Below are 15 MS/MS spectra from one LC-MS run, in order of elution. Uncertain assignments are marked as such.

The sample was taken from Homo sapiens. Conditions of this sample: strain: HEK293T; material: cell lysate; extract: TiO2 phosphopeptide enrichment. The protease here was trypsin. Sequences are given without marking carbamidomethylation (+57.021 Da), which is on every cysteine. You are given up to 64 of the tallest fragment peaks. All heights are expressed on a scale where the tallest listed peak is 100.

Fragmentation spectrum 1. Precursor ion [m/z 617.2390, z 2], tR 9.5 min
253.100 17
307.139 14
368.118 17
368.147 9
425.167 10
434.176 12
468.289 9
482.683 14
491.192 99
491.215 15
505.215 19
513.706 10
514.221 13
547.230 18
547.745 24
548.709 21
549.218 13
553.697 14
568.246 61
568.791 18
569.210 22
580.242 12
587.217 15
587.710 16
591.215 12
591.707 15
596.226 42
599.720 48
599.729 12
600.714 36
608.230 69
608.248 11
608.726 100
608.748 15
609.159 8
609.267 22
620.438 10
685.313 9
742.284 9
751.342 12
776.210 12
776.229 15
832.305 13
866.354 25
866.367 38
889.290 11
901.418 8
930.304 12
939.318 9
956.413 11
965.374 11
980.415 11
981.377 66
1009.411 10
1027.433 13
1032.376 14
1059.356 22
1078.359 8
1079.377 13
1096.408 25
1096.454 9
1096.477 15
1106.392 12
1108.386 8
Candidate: HDDY[Phospho]YRER (80%); HDDYY[Phospho]RER (15%)
Same sequence; the site is what is uncertain.
Source protein: Cleavage and polyadenylation specificity factor subunit 6 (CPSF6, Q16630)
Ions assigned (first sequence):
  368.118 b3
  425.167 y5-NH3(2+)
  482.683 y6-NH3(2+)
  491.192 y6(2+)
  548.709 y7(2+)
  568.246 prec-H3PO4(2+)
  608.230 prec-H2O(2+)
  608.726 prec-NH3(2+)
  866.354 y5
  930.304 b6
  981.377 y6
  1059.356 b7
  1079.377 y7-NH3
  1096.408 y7

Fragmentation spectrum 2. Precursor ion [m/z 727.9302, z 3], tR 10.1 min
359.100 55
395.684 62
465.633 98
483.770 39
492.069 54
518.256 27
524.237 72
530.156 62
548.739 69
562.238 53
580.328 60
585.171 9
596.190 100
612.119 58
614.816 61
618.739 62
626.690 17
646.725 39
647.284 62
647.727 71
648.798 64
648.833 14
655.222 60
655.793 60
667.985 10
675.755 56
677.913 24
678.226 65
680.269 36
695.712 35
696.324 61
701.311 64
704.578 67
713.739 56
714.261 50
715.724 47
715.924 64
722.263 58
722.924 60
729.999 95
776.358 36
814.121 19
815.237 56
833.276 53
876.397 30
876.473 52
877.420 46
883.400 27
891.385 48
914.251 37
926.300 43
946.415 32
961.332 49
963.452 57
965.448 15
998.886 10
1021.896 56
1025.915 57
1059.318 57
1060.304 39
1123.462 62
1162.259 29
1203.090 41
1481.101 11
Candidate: CRS[Phospho]DSEDECSTQEADGQK (45%); CRSDS[Phospho]EDECSTQEADGQK (40%)
Same sequence; the site is what is uncertain.
Ions assigned (first sequence):
  465.633 b7(2+)
  518.256 y5
  530.156 b8(2+)
  562.238 y10(2+)
  655.222 b11-H3PO4(2+)
  675.755 y12-NH3(2+)
  695.712 b11-NH3(2+)
  722.263 prec-NH3(3+)
  815.237 b6
  876.397 y8
  946.415 y9-NH3
  961.332 b8-H3PO4
  963.452 y9
  1059.318 b8
  1123.462 y10

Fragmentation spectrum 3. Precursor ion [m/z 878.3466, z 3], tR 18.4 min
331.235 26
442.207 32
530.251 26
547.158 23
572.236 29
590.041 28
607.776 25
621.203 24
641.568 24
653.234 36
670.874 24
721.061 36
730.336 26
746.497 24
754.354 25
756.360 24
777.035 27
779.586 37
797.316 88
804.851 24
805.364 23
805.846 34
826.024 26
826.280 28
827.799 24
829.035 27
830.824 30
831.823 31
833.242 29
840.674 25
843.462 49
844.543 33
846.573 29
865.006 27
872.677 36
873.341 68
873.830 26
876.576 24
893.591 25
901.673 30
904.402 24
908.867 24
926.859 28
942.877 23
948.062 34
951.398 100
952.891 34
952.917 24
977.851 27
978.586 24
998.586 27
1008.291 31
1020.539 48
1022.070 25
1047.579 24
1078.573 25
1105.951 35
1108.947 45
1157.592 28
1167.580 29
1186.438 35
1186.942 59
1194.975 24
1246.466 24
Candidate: DEATDGGGDNKEGEDSSVIHY[Phospho]DDK (40%); DEATDGGGDNKEGEDSS[Phospho]VIHYDDK (10%); DEATDGGGDNKEGEDS[Phospho]SVIHYDDK (10%); anything else (40%)
Same sequence; the site is what is uncertain.
Ions assigned (first sequence):
  572.236 y9(2+)
  872.677 prec-NH3(3+)
  873.341 b18-H2O(2+)
  873.830 b18-NH3(2+)
  951.398 y7-H2O
  1108.947 y20(2+)
  1186.438 b22(2+)
  1186.942 b22(2+) isotope
  1194.975 y22(2+)
  1246.466 b13

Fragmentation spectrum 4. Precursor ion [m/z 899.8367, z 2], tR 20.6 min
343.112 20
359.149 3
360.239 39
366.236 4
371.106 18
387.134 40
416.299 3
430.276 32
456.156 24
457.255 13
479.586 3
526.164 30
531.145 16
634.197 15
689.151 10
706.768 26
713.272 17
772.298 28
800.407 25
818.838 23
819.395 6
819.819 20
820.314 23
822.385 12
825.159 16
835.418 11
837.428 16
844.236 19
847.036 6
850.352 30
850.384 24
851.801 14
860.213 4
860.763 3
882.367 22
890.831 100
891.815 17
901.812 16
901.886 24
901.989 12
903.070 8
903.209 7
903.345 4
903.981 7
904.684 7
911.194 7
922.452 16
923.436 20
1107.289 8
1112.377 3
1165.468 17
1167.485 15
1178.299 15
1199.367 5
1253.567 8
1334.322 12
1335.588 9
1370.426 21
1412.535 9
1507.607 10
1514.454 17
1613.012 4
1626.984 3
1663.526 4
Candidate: CPECSY[Phospho]SCSSAAALR (90%)
Modified residues: phosphorylation on Y6; Chemical formula: C67H108N21O29PS3; Source protein: Zinc finger protein 64 (ZFP64, Q9NTW7)
Ions assigned:
  387.134 b3
  430.276 y4
  634.197 b5
  706.768 y12(2+)
  819.819 y14(2+)
  820.314 y14(2+) isotope
  835.418 y8
  890.831 prec-H2O(2+)
  922.452 y9
  1165.468 y10
  1412.535 y12

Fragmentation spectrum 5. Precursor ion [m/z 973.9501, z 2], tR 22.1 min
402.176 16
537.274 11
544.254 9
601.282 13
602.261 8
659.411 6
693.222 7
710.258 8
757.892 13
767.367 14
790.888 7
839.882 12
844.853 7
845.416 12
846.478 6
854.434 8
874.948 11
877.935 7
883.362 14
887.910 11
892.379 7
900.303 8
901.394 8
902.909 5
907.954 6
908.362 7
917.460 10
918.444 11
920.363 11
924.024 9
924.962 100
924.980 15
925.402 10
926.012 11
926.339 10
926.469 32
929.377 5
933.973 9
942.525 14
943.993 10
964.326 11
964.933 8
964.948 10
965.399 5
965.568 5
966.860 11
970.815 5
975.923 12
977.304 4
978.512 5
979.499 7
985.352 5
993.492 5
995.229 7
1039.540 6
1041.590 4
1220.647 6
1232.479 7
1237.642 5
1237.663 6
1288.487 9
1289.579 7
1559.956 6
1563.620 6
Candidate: AAQGSQS[Phospho]PTGHEGGTIQLK (45%); AAQGS[Phospho]QSPTGHEGGTIQLK (15%); anything else (40%)
Same sequence; the site is what is uncertain.
Ions assigned (first sequence):
  659.411 y6
  693.222 b7-NH3
  710.258 b7
  892.379 b18-NH3(2+)
  902.909 y17(2+)
  908.362 b9
  924.962 prec-H3PO4(2+)
  964.948 prec-H2O(2+)
  1039.540 y10
  1220.647 y12-NH3
  1237.663 y12
  1288.487 b13

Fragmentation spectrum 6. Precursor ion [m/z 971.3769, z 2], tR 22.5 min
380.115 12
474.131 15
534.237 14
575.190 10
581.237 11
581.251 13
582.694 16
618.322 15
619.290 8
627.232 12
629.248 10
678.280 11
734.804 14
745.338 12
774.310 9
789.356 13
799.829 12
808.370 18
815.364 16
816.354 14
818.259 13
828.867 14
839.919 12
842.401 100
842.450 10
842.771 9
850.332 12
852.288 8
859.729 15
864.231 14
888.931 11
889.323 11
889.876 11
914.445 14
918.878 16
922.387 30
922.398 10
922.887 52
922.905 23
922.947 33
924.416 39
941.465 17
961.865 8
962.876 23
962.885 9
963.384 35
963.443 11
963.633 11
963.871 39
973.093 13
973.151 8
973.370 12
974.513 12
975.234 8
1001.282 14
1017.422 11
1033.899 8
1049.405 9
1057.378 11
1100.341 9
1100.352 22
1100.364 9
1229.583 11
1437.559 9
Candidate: Y[Phospho]TEFY[Phospho]HVPTHSDASK (85%); anything else (15%)
Modified residues: phosphorylation on Y1 and phosphorylation on Y5; Chemical formula: C81H114N20O32P2; Source protein: PDZ and LIM domain protein 5 (PDLIM5, Q96HC4)
Ions assigned:
  474.131 b3
  627.232 int(FY[Phospho]HV)
  734.804 y12(2+)
  745.338 y7
  842.401 y8
  864.231 b5
  889.323 b14-H2O(2+)
  922.387 prec-H3PO4(2+)
  922.887 prec-H3PO4(2+) isotope
  941.465 y9
  962.876 prec-NH3(2+)
  963.384 prec-NH3(2+) isotope
  1001.282 b6
  1100.352 b7

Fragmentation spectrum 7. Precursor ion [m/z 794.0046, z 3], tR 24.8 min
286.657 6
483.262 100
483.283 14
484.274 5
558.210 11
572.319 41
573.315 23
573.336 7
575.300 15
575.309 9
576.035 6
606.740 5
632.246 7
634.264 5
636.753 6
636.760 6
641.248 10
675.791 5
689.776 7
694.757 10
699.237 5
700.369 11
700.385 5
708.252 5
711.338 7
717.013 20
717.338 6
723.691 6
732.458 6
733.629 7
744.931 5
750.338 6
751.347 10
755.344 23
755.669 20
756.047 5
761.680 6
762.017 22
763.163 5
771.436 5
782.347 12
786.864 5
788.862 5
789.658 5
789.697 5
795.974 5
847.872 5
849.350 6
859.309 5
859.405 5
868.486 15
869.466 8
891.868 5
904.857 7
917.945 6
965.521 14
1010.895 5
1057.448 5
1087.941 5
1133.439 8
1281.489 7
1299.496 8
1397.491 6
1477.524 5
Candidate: EHYPVSS[Phospho]PSS[Phospho]PSPPAQPGGVSR (35%); EHYPVSS[Phospho]PS[Phospho]SPSPPAQPGGVSR (15%); EHYPVS[Phospho]SPSS[Phospho]PSPPAQPGGVSR (15%); EHYPVSSPS[Phospho]S[Phospho]PSPPAQPGGVSR (5%); anything else (30%)
Same sequence; the site is what is uncertain.
Ions assigned (first sequence):
  286.657 y6(2+)
  483.262 y10(2+)
  572.319 y6
  575.300 y12(2+)
  699.237 b12-H2O(2+)
  700.369 y7
  708.252 b12(2+)
  782.347 b7-H3PO4
  904.857 b16(2+)
  965.521 y10
  1057.448 y20(2+)
  1133.439 b10-H3PO4
  1397.491 b12-H2O

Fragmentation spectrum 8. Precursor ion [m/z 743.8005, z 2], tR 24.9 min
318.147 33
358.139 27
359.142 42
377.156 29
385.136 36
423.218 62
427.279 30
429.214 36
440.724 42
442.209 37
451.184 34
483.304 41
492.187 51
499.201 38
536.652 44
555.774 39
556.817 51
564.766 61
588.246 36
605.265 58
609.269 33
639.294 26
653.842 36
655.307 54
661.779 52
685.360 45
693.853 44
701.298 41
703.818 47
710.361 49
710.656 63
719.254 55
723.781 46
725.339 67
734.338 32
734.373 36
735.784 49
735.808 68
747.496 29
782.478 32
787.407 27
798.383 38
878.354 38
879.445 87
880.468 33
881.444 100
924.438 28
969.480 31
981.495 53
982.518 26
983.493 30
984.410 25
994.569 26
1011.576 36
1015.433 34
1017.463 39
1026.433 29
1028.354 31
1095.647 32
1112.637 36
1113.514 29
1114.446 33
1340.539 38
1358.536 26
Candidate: Y[Phospho]DGFRESEFEK (90%)
Modified residues: phosphorylation on Y1; Chemical formula: C63H88N15O25P; Source protein: FACT complex subunit SSRP1 (SSRP1, Q08945)
Ions assigned:
  423.218 y3
  564.766 y9(2+)
  639.294 y5
  719.254 b5
  924.438 y7

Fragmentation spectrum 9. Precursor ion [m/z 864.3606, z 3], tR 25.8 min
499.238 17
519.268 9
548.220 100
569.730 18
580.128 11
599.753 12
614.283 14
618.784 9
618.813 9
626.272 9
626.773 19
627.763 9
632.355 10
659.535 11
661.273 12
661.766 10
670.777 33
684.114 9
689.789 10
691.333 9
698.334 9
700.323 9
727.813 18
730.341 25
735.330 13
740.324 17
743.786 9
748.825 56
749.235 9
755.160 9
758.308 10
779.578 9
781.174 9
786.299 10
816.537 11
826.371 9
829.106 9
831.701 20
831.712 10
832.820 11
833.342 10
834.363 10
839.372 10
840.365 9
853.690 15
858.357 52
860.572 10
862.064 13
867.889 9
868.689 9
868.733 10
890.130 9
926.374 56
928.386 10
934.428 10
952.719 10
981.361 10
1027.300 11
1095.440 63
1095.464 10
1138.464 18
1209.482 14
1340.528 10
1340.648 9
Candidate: SRSLS[Phospho]NSNPDISGTPTS[Phospho]PDDEVR (15%); S[Phospho]RSLSNSNPDISGTPTS[Phospho]PDDEVR (15%); SRSLSNS[Phospho]NPDISGTPTS[Phospho]PDDEVR (15%); SRS[Phospho]LSNSNPDISGTPTS[Phospho]PDDEVR (10%); anything else (45%)
Same sequence; the site is what is uncertain.
Ions assigned (first sequence):
  499.238 y9-H3PO4(2+)
  548.220 y9(2+)
  569.730 b10(2+)
  626.272 b11(2+)
  661.273 b12-NH3(2+)
  661.766 y12-H2O(2+)
  670.777 y12(2+)
  689.789 b13-NH3(2+)
  730.341 y6
  740.324 b14-NH3(2+)
  748.825 b14(2+)
  831.701 prec-H3PO4(3+)
  833.342 y15(2+)
  839.372 b16-NH3(2+)
  858.357 prec-H2O(3+)
  926.374 b8
  981.361 y8-NH3
  1095.440 y9
  1138.464 b10
  1340.528 y12

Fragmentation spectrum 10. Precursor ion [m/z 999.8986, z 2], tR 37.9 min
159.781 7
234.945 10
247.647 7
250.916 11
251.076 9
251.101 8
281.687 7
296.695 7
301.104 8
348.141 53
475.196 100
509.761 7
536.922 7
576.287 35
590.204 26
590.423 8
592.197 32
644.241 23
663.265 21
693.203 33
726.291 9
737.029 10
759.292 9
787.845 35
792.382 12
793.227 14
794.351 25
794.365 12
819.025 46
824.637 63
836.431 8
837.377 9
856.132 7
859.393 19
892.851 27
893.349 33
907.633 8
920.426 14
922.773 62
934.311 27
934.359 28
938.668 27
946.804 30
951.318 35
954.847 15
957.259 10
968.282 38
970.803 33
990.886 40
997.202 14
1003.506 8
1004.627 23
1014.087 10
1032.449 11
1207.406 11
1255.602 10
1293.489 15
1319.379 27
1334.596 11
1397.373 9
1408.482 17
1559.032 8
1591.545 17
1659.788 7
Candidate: TNMQTMY[Phospho]EQSEWGWK (50%); TNMQT[Phospho]MYEQSEWGWK (40%); anything else (10%)
Same sequence; the site is what is uncertain.
Source protein: N-alpha-acetyltransferase 40 (NAA40, Q86UY6)
Ions assigned (first sequence):
  475.196 b4
  576.287 y4
  792.382 y6
  920.426 y7
  990.886 prec-H2O(2+)
  1032.449 y8-NH3
  1207.406 b9
  1591.545 b12-H2O

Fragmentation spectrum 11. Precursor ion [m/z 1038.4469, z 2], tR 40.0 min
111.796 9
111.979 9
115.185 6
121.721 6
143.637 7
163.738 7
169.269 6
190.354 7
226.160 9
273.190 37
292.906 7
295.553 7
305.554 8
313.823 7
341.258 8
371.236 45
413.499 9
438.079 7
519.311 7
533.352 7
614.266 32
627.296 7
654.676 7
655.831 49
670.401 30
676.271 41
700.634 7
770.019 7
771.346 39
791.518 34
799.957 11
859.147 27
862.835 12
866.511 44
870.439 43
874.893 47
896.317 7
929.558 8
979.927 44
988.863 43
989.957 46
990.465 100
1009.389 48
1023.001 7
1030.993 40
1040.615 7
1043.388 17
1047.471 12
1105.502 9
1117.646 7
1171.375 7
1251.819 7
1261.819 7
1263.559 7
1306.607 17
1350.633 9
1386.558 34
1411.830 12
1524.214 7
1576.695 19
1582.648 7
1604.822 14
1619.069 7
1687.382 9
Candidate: AGMSSNQS[Phospho]ISS[Phospho]PVLDAVPR (70%); AGMSSNQSIS[Phospho]S[Phospho]PVLDAVPR (10%); AGMSSNQS[Phospho]IS[Phospho]SPVLDAVPR (5%); anything else (15%)
Same sequence; the site is what is uncertain.
Source protein: Serine/arginine repetitive matrix protein 2 (SRRM2, Q9UQ35)
Ions assigned (first sequence):
  371.236 y3
  670.401 y6
  676.271 b7
  866.511 y8
  1043.388 b10

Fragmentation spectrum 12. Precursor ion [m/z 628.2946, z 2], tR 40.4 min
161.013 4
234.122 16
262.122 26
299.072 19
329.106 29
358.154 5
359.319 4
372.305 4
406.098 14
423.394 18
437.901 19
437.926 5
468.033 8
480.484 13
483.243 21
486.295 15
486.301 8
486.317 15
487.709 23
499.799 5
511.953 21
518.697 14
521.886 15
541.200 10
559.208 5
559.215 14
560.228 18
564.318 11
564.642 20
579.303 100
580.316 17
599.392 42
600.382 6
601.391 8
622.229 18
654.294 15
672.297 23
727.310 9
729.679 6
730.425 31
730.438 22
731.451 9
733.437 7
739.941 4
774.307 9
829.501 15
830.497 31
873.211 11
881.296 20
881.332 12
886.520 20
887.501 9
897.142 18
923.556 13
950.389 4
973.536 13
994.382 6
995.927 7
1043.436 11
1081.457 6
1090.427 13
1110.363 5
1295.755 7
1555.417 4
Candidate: S[Phospho]DSGVMLPTLR (98%)
Modified residues: phosphorylation on S1; Chemical formula: C49H87N14O20PS; Source protein: DENN domain-containing protein 5B (DENND5B, Q6ZUT9)
Ions assigned:
  329.106 b4-H3PO4
  486.301 y4
  559.215 b6-H3PO4
  579.303 prec-H3PO4(2+)
  599.392 y5
  672.297 b7-H3PO4
  730.425 y6
  829.501 y7
  886.520 y8
  973.536 y9
  1081.457 b10

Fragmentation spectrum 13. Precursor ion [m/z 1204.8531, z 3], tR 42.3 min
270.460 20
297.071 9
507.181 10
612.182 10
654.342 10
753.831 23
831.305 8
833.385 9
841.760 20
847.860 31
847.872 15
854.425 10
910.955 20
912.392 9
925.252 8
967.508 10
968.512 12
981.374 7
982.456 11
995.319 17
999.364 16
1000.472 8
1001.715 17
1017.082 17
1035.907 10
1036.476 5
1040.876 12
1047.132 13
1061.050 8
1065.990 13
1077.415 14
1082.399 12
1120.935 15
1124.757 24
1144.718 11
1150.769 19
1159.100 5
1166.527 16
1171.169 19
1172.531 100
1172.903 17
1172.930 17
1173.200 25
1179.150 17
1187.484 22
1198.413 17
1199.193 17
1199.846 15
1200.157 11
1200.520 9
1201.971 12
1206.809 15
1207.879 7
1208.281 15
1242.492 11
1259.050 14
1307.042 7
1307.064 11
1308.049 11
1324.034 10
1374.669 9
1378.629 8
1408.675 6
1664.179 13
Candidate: IPQDSIAEIYNQCEEQGMES[Phospho]PLPAEDDNAIR (45%); IPQDSIAEIY[Phospho]NQCEEQGMESPLPAEDDNAIR (15%); anything else (40%)
Same sequence; the site is what is uncertain.
Ions assigned (first sequence):
  654.342 b6
  753.831 y13(2+)
  847.860 y15(2+)
  854.425 b8
  967.508 b9
  968.512 b9 isotope
  982.456 y9-H2O
  1000.472 y9
  1120.935 y19(2+)
  1199.193 prec-NH3(3+)
  1408.675 y13-H3PO4

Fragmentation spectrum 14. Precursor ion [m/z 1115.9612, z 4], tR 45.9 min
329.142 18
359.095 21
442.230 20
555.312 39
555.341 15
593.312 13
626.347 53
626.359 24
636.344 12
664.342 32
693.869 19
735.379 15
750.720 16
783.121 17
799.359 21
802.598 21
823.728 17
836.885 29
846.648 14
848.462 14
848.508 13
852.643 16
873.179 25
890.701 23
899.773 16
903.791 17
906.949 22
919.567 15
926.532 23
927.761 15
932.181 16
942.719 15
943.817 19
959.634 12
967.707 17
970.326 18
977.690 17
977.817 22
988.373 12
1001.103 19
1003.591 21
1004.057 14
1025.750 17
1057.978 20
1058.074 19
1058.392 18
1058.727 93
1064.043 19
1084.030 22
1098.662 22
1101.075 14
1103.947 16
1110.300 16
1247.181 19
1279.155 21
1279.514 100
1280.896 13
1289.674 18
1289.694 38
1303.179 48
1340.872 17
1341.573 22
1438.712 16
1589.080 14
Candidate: [Acetyl]-SAAGLLAPAPAQAGAPPAPEY[Phospho]Y[Phospho]PEEDEELESAEDDERSCR (60%); anything else (40%)
Ions assigned:
  329.142 b4
  442.230 b5
  555.312 b6
  626.347 b7
  1058.074 y25(3+)
  1279.155 y33(3+)
  1289.694 b15

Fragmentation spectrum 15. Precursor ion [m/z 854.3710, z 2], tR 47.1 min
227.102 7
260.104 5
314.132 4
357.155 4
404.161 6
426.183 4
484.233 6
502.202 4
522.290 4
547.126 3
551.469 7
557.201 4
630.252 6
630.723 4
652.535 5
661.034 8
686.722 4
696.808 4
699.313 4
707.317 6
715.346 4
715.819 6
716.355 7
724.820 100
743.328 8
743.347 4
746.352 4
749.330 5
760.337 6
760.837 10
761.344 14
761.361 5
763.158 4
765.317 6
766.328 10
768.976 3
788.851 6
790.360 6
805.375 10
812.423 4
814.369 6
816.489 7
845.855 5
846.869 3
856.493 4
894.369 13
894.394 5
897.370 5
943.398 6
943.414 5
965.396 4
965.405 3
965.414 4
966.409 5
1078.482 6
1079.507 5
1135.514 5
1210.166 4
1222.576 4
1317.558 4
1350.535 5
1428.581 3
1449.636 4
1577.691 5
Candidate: MGAPESGLAEY[Phospho]LFDK (99%)
Modified residues: phosphorylation on Y11; Chemical formula: C73H111N16O27PS; Source protein: Ferritin heavy chain (FTH1, P02794)
Ions assigned:
  227.102 int(PE)
  260.104 b3
  314.132 int(PES)
  357.155 b4
  522.290 y4
  557.201 int(LAEY[Phospho])
  630.252 b7
  715.346 a8
  715.819 y12-H2O(2+)
  724.820 y12(2+)
  743.347 b8
  760.337 y13(2+)
  760.837 y13(2+) isotope
  761.344 y13(2+) 2nd isotope
  765.317 y5
  788.851 y14(2+)
  805.375 prec-H3PO4(2+)
  814.369 b9
  845.855 prec-NH3(2+)
  894.369 y6
  943.414 b10
  965.405 y7
  1078.482 y8
  1135.514 y9
  1428.581 b13-H2O